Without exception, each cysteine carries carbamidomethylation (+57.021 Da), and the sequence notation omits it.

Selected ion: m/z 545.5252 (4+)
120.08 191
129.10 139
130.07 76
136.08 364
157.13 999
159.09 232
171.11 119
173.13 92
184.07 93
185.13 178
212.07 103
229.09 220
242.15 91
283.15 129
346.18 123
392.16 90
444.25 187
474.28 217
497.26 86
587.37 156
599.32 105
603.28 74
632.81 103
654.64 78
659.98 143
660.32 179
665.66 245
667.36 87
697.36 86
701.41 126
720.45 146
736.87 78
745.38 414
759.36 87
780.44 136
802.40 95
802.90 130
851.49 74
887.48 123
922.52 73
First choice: AINNYNPKDFDWNLKNGR
Confidence: very high, 99%
Molecular formula: C97H143N29O29
Calculated mass: 2178.0606 Da
Mass error: +5.1 ppm
Share of listed intensity explained: 69%
Bonds covered: 9 of 17
Protein match: YTH domain-containing family protein 3 (YTHDF3, Q7Z739)
Location: 400-417
Species: Homo sapiens
Fragment assignments:
mz,ion
120.08,immonium F
136.08,immonium Y
157.13,a2
159.09,immonium W
185.13,b2
229.09,internal-NN
346.18,y3
392.16,internal-NNY
444.25,y7^2
474.28,y4
497.26,y12^3
587.37,y5
603.28,internal-PKDFD
632.81,y10^2
665.66,y16^3
701.41,y6
736.87,y12-17^2
745.38,y12^2
802.40,y13^2
802.90,y13^2 isotope
887.48,y7

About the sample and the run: This one is from Homo sapiens. Sample conditions: extract: whole proteome; method: triplex SILAC (light/medium/heavy), basic reversed-phase fractionation, Q Exactive; silac mix: light DMSO, medium lenalidomide 1 uM, heavy lenalidomide 10 uM; fraction: 13. For digestion, trypsin was used. These are HCD spectra.